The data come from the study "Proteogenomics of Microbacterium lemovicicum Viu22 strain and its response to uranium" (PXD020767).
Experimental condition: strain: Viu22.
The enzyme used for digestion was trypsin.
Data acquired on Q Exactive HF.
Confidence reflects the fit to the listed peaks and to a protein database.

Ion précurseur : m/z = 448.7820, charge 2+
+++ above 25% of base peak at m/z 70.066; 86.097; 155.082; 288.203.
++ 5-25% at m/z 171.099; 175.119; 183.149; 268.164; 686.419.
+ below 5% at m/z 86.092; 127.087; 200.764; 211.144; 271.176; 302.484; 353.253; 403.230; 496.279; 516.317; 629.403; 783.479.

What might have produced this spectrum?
{"LPGLLDLR": "99%"}

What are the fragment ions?
Imm-P = 70.066, y2 = 288.203, Imm-L/I = 86.097, internal-PG = 155.082, y6 = 686.419, y1 = 175.119, b3 = 268.164, a2 = 183.149, y4 = 516.317, y5 = 629.403, internal-PGLLD = 496.279, b2 = 211.144, y2-NH3 = 271.176, y7 = 783.479, y3 = 403.230, internal-PG-CO = 127.087